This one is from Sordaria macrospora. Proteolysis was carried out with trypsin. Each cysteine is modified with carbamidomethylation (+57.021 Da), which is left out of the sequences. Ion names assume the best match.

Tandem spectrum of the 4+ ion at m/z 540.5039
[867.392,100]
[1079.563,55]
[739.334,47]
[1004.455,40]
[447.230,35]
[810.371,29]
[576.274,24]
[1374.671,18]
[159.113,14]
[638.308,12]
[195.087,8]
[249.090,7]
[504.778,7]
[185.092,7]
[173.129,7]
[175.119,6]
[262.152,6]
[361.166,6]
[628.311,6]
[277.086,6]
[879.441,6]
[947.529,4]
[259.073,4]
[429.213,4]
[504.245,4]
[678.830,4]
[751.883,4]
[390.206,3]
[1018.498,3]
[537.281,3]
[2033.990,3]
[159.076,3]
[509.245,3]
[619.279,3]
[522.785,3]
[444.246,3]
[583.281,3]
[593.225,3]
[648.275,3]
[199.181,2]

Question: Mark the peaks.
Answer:
175.119: y1 +R
262.152: y2 +S
390.206: y3 +Q
447.230: y4 +G
576.274: y5 +E
739.334: y6 +Y
810.371: y7 +A
867.392: y8 +G
1004.455: y9 +H
638.308: y12++ +SAL
1374.671: y13 +V
751.883: y14++ +K
628.311: y18+++
277.086: b2 +M[+15.9949]E
429.213: y4-H2O
361.166: y6-H2O++
678.830: y13-H2O++
259.073: b2-H2O
249.090: a2
159.076: int SA
195.087: int GH

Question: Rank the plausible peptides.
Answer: M[+15.9949]EADGHKVSALHGAYEGQSR
Confidence in the match: confident

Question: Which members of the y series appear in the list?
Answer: y1, y2, y3, y4, y5, y6, y7, y8, y9, y12, y13, y14 and y18.

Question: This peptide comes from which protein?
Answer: RNA helicase (SMACR_03227, A0A8S8ZZ79), residues 334 to 353.

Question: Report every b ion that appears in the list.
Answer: b2.

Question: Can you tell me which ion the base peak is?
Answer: mz=867.392; ion=y8; description=the last 8 residues (GAYEGQSR), charge 1+